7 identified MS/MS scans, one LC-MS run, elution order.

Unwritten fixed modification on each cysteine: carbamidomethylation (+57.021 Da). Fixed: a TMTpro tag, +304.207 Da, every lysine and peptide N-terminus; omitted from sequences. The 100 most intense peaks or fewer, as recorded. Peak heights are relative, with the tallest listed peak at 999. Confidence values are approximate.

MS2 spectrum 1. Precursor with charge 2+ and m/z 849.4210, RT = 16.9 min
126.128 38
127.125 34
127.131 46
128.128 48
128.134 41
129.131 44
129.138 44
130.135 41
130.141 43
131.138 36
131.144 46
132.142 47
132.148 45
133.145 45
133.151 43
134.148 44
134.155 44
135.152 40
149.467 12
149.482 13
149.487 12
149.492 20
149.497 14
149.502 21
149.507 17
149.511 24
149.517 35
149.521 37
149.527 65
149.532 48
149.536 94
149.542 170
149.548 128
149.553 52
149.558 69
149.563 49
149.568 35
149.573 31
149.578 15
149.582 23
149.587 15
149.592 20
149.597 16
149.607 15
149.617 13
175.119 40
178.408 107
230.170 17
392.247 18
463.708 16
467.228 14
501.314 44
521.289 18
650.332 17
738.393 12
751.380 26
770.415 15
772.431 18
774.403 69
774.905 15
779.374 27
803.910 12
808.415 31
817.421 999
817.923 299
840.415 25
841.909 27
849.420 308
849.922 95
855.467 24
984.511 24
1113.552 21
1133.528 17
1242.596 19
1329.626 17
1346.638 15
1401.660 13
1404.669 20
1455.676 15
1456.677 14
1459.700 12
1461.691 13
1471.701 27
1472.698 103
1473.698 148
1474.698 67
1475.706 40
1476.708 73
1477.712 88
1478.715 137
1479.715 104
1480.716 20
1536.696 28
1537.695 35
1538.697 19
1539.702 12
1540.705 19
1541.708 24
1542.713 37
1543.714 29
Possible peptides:
#1 SEEEM[Oxidation]AAEAAALR: 0.90
From protein: Bis(5'-adenosyl)-triphosphatase (FHIT, P49789)
Location: 131-143
Order not fixed by the main ion series: A6-E8, A9-L12
What each peak is: 175.119 is y1 | 501.314 is y5 | 772.431 is y8 | 392.247 is b1 | 521.289 is b2 | 650.332 is b3 | 779.374 is b4 | 855.467 is y9-CH4SO | 984.511 is y10-CH4SO | 1113.552 is y11-CH4SO | 1242.596 is y12-CH4SO | 1133.528 is b8-CH4SO | 1346.638 is b11-CH4SO | 751.380 is a4 | 817.421 is p-CH4SO++ | 840.415 is p-H2O++ | 849.420 is p++ | 126.128 is reporter | 127.125 is reporter | 127.131 is reporter | 128.128 is reporter | 128.134 is reporter | 129.131 is reporter | 129.138 is reporter | 130.135 is reporter | 130.141 is reporter | 131.138 is reporter | 131.144 is reporter | 132.142 is reporter | 132.148 is reporter | 133.145 is reporter | 133.151 is reporter | 134.148 is reporter | 134.155 is reporter | 135.152 is reporter | 817.923 is p-CH4SO++ M+1 | 849.922 is p++ M+1

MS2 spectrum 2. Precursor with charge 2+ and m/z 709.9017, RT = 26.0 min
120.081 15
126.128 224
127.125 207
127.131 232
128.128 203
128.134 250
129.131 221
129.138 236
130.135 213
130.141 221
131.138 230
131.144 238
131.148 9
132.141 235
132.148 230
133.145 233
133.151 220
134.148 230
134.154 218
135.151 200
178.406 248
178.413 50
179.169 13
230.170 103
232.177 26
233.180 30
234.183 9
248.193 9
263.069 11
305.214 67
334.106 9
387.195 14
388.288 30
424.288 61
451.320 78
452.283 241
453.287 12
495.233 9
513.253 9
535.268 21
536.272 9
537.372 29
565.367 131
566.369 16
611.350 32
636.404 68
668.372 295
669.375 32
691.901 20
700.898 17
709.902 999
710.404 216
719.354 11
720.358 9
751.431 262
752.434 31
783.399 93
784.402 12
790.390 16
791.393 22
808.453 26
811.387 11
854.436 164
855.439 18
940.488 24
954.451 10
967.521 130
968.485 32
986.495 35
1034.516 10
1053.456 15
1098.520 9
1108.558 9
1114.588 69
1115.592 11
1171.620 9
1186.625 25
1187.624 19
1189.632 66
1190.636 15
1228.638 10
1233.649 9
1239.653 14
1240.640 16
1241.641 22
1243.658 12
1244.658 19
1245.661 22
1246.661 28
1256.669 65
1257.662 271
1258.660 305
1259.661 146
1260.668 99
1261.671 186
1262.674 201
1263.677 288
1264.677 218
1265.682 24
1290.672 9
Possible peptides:
#1 FIADGCK: 0.99
From protein: BAR/IMD domain-containing adapter protein 2-like 1 (BAIAP2L1, Q9UHR4)
Location: 177-183
Order not fixed by the main ion series: none
What each peak is: 451.320 is y1 | 611.350 is y2 | 668.372 is y3 | 783.399 is y4 | 854.436 is y5 | 967.521 is y6 | 452.283 is b1 | 565.367 is b2 | 636.404 is b3 | 751.431 is b4 | 808.453 is b5 | 968.485 is b6 | 424.288 is a1 | 537.372 is a2 | 940.488 is a6 | 700.898 is p-H2O++ | 709.902 is p++ | 120.081 is imm(F) | 305.214 is tag ion | 126.128 is reporter | 127.125 is reporter | 127.131 is reporter | 128.128 is reporter | 128.134 is reporter | 129.131 is reporter | 129.138 is reporter | 130.135 is reporter | 130.141 is reporter | 131.138 is reporter | 131.144 is reporter | 131.148 is reporter | 132.141 is reporter | 132.148 is reporter | 133.145 is reporter | 133.151 is reporter | 134.148 is reporter | 134.154 is reporter | 135.151 is reporter | 453.287 is b1 M+1 | 566.369 is b2 M+1 | 669.375 is y3 M+1 | 710.404 is p++ M+1 | 752.434 is b4 M+1 | 784.402 is y4 M+1 | 855.439 is y5 M+1

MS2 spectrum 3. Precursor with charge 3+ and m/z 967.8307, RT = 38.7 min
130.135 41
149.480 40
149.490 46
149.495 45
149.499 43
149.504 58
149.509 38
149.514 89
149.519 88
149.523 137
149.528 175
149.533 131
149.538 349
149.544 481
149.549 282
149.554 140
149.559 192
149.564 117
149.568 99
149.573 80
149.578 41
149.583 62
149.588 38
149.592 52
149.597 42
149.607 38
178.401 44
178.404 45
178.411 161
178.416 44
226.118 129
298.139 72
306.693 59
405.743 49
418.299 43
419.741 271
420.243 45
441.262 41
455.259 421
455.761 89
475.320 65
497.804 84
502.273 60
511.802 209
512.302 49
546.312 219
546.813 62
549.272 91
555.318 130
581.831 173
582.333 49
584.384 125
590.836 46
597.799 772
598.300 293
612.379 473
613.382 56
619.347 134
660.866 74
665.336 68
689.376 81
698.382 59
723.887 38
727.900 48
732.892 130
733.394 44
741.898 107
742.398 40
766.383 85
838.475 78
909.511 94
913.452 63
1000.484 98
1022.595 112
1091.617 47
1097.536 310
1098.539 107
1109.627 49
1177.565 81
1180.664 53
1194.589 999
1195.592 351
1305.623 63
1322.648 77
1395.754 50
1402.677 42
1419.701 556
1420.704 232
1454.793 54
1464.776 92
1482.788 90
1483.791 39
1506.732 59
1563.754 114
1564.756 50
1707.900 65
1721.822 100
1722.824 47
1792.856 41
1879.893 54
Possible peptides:
#1 LGHPEALSAGTGSPQPPSFTYAQQR: 0.99
From protein: Zyxin (ZYX, Q15942)
Location: 296-320
Order not fixed by the main ion series: P4-E5, A22-R25
What each peak is: 502.273 is y4 | 665.336 is y5 | 766.383 is y6 | 913.452 is y7 | 1000.484 is y8 | 1097.536 is y9 | 549.272 is y9++ | 1194.589 is y10 | 597.799 is y10++ | 1322.648 is y11 | 1419.701 is y12 | 1506.732 is y13 | 1563.754 is y14 | 1721.822 is y16 | 1792.856 is y17 | 1879.893 is y18 | 418.299 is b1 | 475.320 is b2 | 612.379 is b3 | 306.693 is b3++ | 838.475 is b5 | 419.741 is b5++ | 909.511 is b6 | 455.259 is b6++ | 1022.595 is b7 | 511.802 is b7++ | 1109.627 is b8 | 555.318 is b8++ | 1180.664 is b9 | 590.836 is b9++ | 619.347 is b10++ | 1395.754 is b12 | 698.382 is b12++ | 1482.788 is b13 | 741.898 is b13++ | 1707.900 is b15 | 1177.565 is y10-NH3 | 1305.623 is y11-NH3 | 1402.677 is y12-NH3 | 1091.617 is b8-H2O | 546.312 is b8-H2O++ | 581.831 is b9-H2O++ | 660.866 is b11-H2O++ | 689.376 is b12-H2O++ | 1464.776 is b13-H2O | 732.892 is b13-H2O++ | 584.384 is a3 | 1454.793 is a13 | 226.118 is internal PQ | 298.139 is internal PEA | 130.135 is reporter | 420.243 is b5++ M+1 | 455.761 is b6++ M+1 | 512.302 is b7++ M+1 | 546.813 is b8-H2O++ M+1 | 582.333 is b9-H2O++ M+1 | 598.300 is y10++ M+1 | 613.382 is b3 M+1 | 733.394 is b13-H2O++ M+1 | 742.398 is b13++ M+1 | 1098.539 is y9 M+1 | 1195.592 is y10 M+1 | 1420.704 is y12 M+1 | 1483.791 is b13 M+1 | 1564.756 is y14 M+1 | 1722.824 is y16 M+1

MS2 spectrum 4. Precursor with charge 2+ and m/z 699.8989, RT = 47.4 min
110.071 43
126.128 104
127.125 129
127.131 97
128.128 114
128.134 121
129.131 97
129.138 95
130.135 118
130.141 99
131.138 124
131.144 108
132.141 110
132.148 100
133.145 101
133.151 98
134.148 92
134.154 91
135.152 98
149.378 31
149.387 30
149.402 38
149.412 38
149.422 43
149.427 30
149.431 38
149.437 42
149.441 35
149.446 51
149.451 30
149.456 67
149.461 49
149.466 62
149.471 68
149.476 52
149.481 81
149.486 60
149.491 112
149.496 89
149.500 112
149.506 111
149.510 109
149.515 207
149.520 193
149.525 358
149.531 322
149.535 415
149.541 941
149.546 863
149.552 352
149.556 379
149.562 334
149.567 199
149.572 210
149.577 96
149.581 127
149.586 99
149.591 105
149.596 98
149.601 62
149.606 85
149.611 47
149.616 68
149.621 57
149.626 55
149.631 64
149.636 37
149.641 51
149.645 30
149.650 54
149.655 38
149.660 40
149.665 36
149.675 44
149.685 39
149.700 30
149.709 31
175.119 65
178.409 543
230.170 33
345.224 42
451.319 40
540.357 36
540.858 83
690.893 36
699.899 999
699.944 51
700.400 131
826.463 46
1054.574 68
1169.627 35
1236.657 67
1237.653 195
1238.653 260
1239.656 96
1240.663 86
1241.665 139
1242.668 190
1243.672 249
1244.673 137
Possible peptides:
#1 SFSSIVEVAR: 0.90
From protein: DNA-binding protein RFX5 (RFX5, P48382)
Location: 219-228
Order not fixed by the main ion series: S1-I5, V6-E7, V8-A9
What each peak is: 175.119 is y1 | 345.224 is y3 | 826.463 is b5 | 1054.574 is b7 | 690.893 is p-H2O++ | 699.899 is p++ | 126.128 is reporter | 127.125 is reporter | 127.131 is reporter | 128.128 is reporter | 128.134 is reporter | 129.131 is reporter | 129.138 is reporter | 130.135 is reporter | 130.141 is reporter | 131.138 is reporter | 131.144 is reporter | 132.141 is reporter | 132.148 is reporter | 133.145 is reporter | 133.151 is reporter | 134.148 is reporter | 134.154 is reporter | 135.152 is reporter | 700.400 is p++ M+1

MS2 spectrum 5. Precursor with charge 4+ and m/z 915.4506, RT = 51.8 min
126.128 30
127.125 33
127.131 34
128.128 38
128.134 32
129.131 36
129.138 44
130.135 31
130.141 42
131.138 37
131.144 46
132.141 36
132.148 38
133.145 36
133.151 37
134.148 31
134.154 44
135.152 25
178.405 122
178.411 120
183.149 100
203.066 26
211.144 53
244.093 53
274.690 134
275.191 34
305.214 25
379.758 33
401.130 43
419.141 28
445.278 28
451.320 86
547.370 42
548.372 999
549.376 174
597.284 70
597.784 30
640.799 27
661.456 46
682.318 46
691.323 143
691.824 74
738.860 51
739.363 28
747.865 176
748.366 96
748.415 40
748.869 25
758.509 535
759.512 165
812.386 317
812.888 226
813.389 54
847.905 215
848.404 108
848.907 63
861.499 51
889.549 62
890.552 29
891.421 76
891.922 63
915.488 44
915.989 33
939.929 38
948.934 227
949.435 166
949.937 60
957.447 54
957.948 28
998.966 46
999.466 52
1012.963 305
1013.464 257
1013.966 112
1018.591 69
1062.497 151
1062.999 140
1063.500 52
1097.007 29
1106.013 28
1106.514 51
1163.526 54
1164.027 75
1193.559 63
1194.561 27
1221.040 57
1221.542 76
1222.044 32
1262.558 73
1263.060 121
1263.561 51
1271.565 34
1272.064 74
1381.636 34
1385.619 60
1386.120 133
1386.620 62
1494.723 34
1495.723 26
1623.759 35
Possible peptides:
#1 TREEEEDSTIEASDQVSDDTVEMPLPK: 0.99
From protein: Nucleoprotein TPR (TPR, P12270)
Location: 1831-1857
Order not fixed by the main ion series: T1-D7
What each peak is: 451.320 is y1 | 548.372 is y2 | 274.690 is y2++ | 661.456 is y3 | 758.509 is y4 | 379.758 is y4++ | 889.549 is y5 | 445.278 is y5++ | 1018.591 is y6 | 1193.559 is b7 | 597.284 is b7++ | 640.799 is b8++ | 1381.636 is b9 | 691.323 is b9++ | 1494.723 is b10 | 747.865 is b10++ | 1623.759 is b11 | 812.386 is b11++ | 847.905 is b12++ | 891.421 is b13++ | 948.934 is b14++ | 1012.963 is b15++ | 1062.497 is b16++ | 1106.013 is b17++ | 1163.526 is b18++ | 1221.040 is b19++ | 1271.565 is b20++ | 1385.619 is b22++ | 682.318 is b9-H2O++ | 738.860 is b10-H2O++ | 939.929 is b14-H2O++ | 1097.007 is b17-H2O++ | 183.149 is internal PL-CO | 203.066 is internal DS | 211.144 is internal PL | 244.093 is internal DQ | 419.141 is internal SDDT | 305.214 is tag ion | 126.128 is reporter | 127.125 is reporter | 127.131 is reporter | 128.128 is reporter | 128.134 is reporter | 129.131 is reporter | 129.138 is reporter | 130.135 is reporter | 130.141 is reporter | 131.138 is reporter | 131.144 is reporter | 132.141 is reporter | 132.148 is reporter | 133.145 is reporter | 133.151 is reporter | 134.148 is reporter | 134.154 is reporter | 135.152 is reporter | 275.191 is y2++ M+1 | 549.376 is y2 M+1 | 597.784 is b7++ M+1 | 691.824 is b9++ M+1 | 739.363 is b10-H2O++ M+1 | 748.366 is b10++ M+1 | 748.869 is b10++ M+2 | 759.512 is y4 M+1 | 812.888 is b11++ M+1 | 813.389 is b11++ M+2 | 848.404 is b12++ M+1 | 848.907 is b12++ M+2 | 890.552 is y5 M+1 | 891.922 is b13++ M+1 | 949.435 is b14++ M+1 | 949.937 is b14++ M+2 | 1013.464 is b15++ M+1 | 1013.966 is b15++ M+2 | 1062.999 is b16++ M+1 | 1063.500 is b16++ M+2 | 1106.514 is b17++ M+1 | 1164.027 is b18++ M+1 | 1194.561 is b7 M+1 | 1221.542 is b19++ M+1 | 1222.044 is b19++ M+2 | 1272.064 is b20++ M+1 | 1386.120 is b22++ M+1 | 1386.620 is b22++ M+2 | 1495.723 is b10 M+1

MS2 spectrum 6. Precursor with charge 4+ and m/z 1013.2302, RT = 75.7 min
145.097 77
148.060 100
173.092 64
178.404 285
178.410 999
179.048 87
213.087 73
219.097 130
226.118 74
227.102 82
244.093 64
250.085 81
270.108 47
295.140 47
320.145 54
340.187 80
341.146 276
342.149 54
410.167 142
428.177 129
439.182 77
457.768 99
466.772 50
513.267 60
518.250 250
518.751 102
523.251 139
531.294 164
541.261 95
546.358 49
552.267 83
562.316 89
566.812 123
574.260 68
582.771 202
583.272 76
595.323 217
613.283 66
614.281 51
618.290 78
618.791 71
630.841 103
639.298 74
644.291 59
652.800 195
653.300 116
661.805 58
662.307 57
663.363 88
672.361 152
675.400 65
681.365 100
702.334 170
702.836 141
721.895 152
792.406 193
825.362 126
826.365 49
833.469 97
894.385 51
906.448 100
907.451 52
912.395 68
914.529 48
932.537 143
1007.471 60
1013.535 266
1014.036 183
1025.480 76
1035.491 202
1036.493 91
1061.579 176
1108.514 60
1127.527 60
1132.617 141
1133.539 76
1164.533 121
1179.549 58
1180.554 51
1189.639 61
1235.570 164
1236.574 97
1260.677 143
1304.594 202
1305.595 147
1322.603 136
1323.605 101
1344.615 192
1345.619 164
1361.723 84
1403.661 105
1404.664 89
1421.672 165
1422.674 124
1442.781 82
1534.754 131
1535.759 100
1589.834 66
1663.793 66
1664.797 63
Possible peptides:
#1 QETENEEASVIETNSTVPGADSIPDPELSGESLTAE: 0.90
From protein: Endoplasmic reticulum junction formation protein lunapark (LNPK, Q9C0E8)
Location: 393-428
Order not fixed by the main ion series: Q1-E2, T13-I23, P24-L33
What each peak is: 148.060 is y1 | 219.097 is y2 | 320.145 is y3 | 1344.615 is y13 | 562.316 is b2 | 663.363 is b3 | 792.406 is b4 | 906.448 is b5 | 1035.491 is b6 | 1164.533 is b7 | 1235.570 is b8 | 1322.603 is b9 | 1421.672 is b10 | 1534.754 is b11 | 1663.793 is b12 | 1304.594 is b9-H2O | 1403.661 is b10-H2O | 226.118 is internal PGA | 244.093 is internal GAD | 340.187 is internal PEL | 341.146 is internal PGAD | 428.177 is internal PGADS | 439.182 is internal PDPE | 541.261 is internal PGADSI | 552.267 is internal PDPEL | 613.283 is internal PELSGE | 639.298 is internal PDPELS | 342.149 is internal PGAD M+1 | 907.451 is b5 M+1 | 1036.493 is b6 M+1 | 1236.574 is b8 M+1 | 1305.595 is b9-H2O M+1 | 1323.605 is b9 M+1 | 1345.619 is y13 M+1 | 1404.664 is b10-H2O M+1 | 1422.674 is b10 M+1 | 1535.759 is b11 M+1 | 1664.797 is b12 M+1
Probable second peptide in the scan: AAVEGTVEAGATVESTAC (2+), giving 179.048 is y1 | 250.085 is y2 | 546.358 is b3 | 675.400 is b4 | 833.469 is b6 | 932.537 is b7 | 1061.579 is b8 | 1132.617 is b9 | 1189.639 is b10 | 1260.677 is b11 | 1361.723 is b12 | 1589.834 is b14

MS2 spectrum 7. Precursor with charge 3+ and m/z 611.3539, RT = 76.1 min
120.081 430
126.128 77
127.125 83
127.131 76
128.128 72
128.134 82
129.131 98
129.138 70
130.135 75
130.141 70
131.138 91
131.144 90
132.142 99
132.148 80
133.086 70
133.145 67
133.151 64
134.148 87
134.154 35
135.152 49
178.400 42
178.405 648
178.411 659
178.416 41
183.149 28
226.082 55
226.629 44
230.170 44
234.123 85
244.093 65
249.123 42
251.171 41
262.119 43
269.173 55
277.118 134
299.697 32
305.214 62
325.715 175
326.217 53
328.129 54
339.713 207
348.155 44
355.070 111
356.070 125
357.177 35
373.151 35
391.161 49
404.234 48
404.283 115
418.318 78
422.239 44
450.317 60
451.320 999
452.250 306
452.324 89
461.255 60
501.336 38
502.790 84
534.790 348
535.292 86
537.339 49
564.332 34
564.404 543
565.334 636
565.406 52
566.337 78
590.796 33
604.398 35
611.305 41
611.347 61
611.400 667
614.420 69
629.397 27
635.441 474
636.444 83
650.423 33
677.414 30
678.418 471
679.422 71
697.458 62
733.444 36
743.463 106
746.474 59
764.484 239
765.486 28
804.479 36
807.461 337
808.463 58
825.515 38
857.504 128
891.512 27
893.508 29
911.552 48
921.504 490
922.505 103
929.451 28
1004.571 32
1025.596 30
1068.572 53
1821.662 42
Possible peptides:
#1 M[Oxidation]IIENFEALK: 0.99
From protein: RNA-binding protein 26 (RBM26, Q5T8P6)
Location: 5-14
Order not fixed by the main ion series: none
What each peak is: 451.320 is y1 | 564.404 is y2 | 635.441 is y3 | 764.484 is y4 | 911.552 is y5 | 1025.596 is y6 | 452.250 is b1 | 565.334 is b2 | 678.418 is b3 | 807.461 is b4 | 921.504 is b5 | 1068.572 is b6 | 746.474 is y4-H2O | 501.336 is b2-CH4SO | 614.420 is b3-CH4SO | 743.463 is b4-CH4SO | 857.504 is b5-CH4SO | 1004.571 is b6-CH4SO | 537.339 is a2 | 650.423 is a3 | 893.508 is a5 | 226.082 is internal EN-H2O | 234.123 is internal NF-CO | 244.093 is internal EN | 249.123 is internal FE-CO | 262.119 is internal NF | 277.118 is internal FE | 348.155 is internal FEA | 357.177 is internal IEN | 373.151 is internal ENF-H2O | 391.161 is internal ENF | 120.081 is imm(F) | 305.214 is tag ion | 126.128 is reporter | 127.125 is reporter | 127.131 is reporter | 128.128 is reporter | 128.134 is reporter | 129.131 is reporter | 129.138 is reporter | 130.135 is reporter | 130.141 is reporter | 131.138 is reporter | 131.144 is reporter | 132.142 is reporter | 132.148 is reporter | 133.145 is reporter | 133.151 is reporter | 134.148 is reporter | 134.154 is reporter | 135.152 is reporter | 452.324 is y1 M+1 | 565.406 is y2 M+1 | 566.337 is b2 M+1 | 636.444 is y3 M+1 | 679.422 is b3 M+1 | 765.486 is y4 M+1 | 808.463 is b4 M+1 | 922.505 is b5 M+1

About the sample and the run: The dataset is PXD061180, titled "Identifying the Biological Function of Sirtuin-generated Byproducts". The sample is from Homo sapiens. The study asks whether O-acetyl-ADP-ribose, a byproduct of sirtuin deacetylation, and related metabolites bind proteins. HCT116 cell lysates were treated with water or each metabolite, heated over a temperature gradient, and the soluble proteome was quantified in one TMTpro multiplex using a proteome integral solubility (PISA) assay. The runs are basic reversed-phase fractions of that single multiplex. Recorded for this sample: strain: HCT116; material: cell lysate; extract: soluble fraction after 48-58 °C heat gradient; multiplexed treatments: water control, O-acetyl-ADP-ribose, ADP-ribose, nicotinamide, NAD, AMP (1 mM each). The peptides come from proteins digested with trypsin. For these measurements the instrument was Orbitrap Fusion Lumos and fragmentation was done by HCD.